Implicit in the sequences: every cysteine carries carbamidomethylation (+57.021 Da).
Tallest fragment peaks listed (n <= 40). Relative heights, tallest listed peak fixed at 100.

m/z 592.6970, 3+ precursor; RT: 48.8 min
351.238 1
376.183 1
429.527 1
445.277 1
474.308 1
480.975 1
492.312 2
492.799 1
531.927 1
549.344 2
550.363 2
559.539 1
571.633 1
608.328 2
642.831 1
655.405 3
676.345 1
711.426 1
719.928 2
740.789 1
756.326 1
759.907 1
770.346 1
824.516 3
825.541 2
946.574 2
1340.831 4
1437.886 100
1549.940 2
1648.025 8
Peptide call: GAPIPPAILGPQLLYKK
Reliability: high
Molecular formula: C86H142N20O20
Calculated monoisotopic mass: 1775.0709 Da
Intensity explained: 79%
Cleavages seen: 5 of 16
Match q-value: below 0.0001
Residues whose order the peaks leave open: G1-A2, P3-I4, P6-L9, P11-K17
Peaks accounted for: 445.277 [y7^2] | 549.344 [PPAILG internal] | 824.516 [y15^2] | 946.574 [y8] | 1340.831 [y12] | 1437.886 [y13] | 1648.025 [y15]

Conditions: Source organism: Chryseobacterium nematophagum. Conditions of this sample: material: culture supernatant (secreted proteins); genotype: wild type; time: overnight culture; extract: TCA precipitation. Peptides were produced with trypsin as the protease. The instrument used was timsTOF HT.